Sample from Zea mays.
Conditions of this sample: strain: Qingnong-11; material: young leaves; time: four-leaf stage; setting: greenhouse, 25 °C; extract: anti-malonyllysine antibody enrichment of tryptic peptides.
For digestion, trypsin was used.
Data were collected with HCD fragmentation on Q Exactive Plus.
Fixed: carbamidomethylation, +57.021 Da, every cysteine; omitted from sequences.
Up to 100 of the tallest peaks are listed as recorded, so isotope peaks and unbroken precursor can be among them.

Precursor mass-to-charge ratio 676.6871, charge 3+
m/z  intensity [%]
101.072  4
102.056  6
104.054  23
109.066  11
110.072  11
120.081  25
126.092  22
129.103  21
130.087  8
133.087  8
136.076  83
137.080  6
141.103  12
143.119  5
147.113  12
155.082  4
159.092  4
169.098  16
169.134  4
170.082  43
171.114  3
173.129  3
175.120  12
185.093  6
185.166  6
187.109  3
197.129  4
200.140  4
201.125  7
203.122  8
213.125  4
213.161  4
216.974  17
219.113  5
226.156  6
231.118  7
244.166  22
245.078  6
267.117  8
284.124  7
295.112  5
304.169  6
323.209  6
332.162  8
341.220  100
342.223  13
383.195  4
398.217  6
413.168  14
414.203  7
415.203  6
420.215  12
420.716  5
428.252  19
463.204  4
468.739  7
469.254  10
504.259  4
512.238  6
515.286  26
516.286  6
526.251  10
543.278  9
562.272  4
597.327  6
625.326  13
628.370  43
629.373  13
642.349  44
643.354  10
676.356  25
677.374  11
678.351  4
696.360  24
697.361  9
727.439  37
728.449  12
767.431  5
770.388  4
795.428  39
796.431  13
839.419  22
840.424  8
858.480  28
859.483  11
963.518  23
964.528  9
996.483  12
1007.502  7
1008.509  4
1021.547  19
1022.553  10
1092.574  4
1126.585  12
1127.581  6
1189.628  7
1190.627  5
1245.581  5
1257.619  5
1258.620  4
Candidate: VPGEELK[Malonyl]PAYMVISSPPK
Estimated probability: 99%
PTMs: malonylation on K7; Bonds covered: 15 of 17; Order not fixed by the main ion series: V1-P2, G3-E4
Annotation: 147.11 = y(1), 244.17 = y(2), 341.22 = y(3), 171.11 = y(3)^2, 428.25 = y(4), 515.29 = y(5), 628.37 = y(6), 727.44 = y(7), 858.48 = y(8), 1021.55 = y(9), 1092.57 = y(10), 1189.63 = y(11), 197.13 = b(2), 383.20 = b(4), 512.24 = b(5), 625.33 = b(6), 839.42 = b(7), 420.22 = b(7)^2, 468.74 = b(8)^2, 1007.50 = b(9), 504.26 = b(9)^2, 129.10 = y(1)-H2O, 130.09 = y(1)-NH3, 323.21 = y(3)-H2O, 169.13 = a(2), 226.16 = a(3), 597.33 = a(6), 141.10 = internal PA-CO, 155.08 = internal PG, 169.10 = internal PA, 173.13 = internal IS-CO, 185.09 = internal SP, 185.17 = internal VI-CO, 201.13 = internal IS, 203.12 = internal MV-CO, 213.16 = internal VI, 231.12 = internal MV, 267.12 = internal YM-CO, 284.12 = internal PGE, 295.11 = internal YM, 332.16 = internal PAY, 413.17 = internal PGEE, 463.20 = internal PAYM, 526.25 = internal PGEEL, 562.27 = internal PAYMV, 102.06 = immonium E, 104.05 = immonium M, 136.08 = immonium Y, 137.08 = immonium Y iso1, 342.22 = y(3) iso1, 420.72 = b(7)^2 iso1, 516.29 = y(5) iso1, 629.37 = y(6) iso1, 728.45 = y(7) iso1, 840.42 = b(7) iso1, 859.48 = y(8) iso1, 1008.51 = b(9) iso1, 1022.55 = y(9) iso1, 1190.63 = y(11) iso1